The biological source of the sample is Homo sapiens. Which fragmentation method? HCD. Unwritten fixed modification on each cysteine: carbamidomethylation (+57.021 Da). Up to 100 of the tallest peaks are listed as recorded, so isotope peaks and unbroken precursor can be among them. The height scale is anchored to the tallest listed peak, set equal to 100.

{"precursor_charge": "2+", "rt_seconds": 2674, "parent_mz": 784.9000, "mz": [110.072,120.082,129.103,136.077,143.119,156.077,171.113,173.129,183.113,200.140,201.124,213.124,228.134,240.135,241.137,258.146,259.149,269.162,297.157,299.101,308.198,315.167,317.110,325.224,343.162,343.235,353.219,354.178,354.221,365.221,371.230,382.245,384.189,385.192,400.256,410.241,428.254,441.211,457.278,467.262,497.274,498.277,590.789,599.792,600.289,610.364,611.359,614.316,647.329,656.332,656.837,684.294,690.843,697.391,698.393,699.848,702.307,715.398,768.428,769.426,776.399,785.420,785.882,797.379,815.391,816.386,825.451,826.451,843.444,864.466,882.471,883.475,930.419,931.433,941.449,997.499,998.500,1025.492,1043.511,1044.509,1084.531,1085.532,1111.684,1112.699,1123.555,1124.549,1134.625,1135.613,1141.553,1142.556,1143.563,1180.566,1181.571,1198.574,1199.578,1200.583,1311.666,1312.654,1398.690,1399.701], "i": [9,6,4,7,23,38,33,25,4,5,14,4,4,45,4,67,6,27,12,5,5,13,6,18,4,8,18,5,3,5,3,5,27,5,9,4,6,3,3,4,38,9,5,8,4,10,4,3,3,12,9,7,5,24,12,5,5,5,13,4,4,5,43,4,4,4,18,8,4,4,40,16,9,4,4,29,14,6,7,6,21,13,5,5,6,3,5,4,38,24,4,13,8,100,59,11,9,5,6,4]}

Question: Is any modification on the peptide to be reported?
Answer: No reportable modification.

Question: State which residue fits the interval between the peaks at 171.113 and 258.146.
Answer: It works out to 87.033, which fits serine (S) (residue mass 87.032).

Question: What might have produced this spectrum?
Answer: GLSLGGSDGGASILDLH
Match probability: 99%

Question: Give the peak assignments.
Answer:
| m/z | ion |
|---|---|
| 110.072 | immonium H |
| 143.119 | a2 |
| 156.077 | y1 |
| 171.113 | b2 |
| 173.129 | int LS-CO |
| 183.113 | int LS-H2O |
| 201.124 | int LS |
| 228.134 | int LGG |
| 240.135 | b3-H2O |
| 241.137 | b3-H2O M+1 |
| 258.146 | b3 |
| 259.149 | b3 M+1 |
| 269.162 | y2 |
| 315.167 | int SLGG |
| 317.110 | int GGSD |
| 343.235 | a4 |
| 353.219 | b4-H2O |
| 354.221 | b4-H2O M+1 |
| 371.230 | b4 |
| 384.189 | y3 |
| 385.192 | y3 M+1 |
| 400.256 | a5 |
| 410.241 | b5-H2O |
| 428.254 | b5 |
| 467.262 | b6-H2O |
| 497.274 | y4 |
| 498.277 | y4 M+1 |
| 590.789 | y13-H2O(2+) |
| 599.792 | y13(2+) |
| 600.289 | y13(2+) M+1 |
| 610.364 | y5 |
| 647.329 | y14-H2O(2+) |
| 656.332 | y14(2+) |
| 656.837 | y14(2+) M+1 |
| 690.843 | y15-H2O(2+) |
| 697.391 | y6 |
| 698.393 | y6 M+1 |
| 699.848 | y15(2+) |
| 768.428 | y7 |
| 769.426 | y7 M+1 |
| 825.451 | y8 |
| 826.451 | y8 M+1 |
| 864.466 | y9-H2O |
| 882.471 | y9 |
| 883.475 | y9 M+1 |
| 997.499 | y10 |
| 998.500 | y10 M+1 |
| 1084.531 | y11 |
| 1085.532 | y11 M+1 |
| 1141.553 | y12 |
| 1142.556 | y12 M+1 |
| 1143.563 | y12 M+2 |
| 1180.566 | y13-H2O |
| 1181.571 | y13-H2O M+1 |
| 1198.574 | y13 |
| 1199.578 | y13 M+1 |
| 1200.583 | y13 M+2 |
| 1311.666 | y14 |
| 1398.690 | y15 |
| 1399.701 | y15 M+1 |

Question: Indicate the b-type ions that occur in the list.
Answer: b2, b3, b4 and b5.

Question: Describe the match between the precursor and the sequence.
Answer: m/z calculated: 784.8994. Resulting error: +0.8 ppm.

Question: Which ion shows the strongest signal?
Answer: The peak at m/z 1198.574 belongs to y13, i.e. the last 13 residues (GGSDGGASILDLH), charge 1+.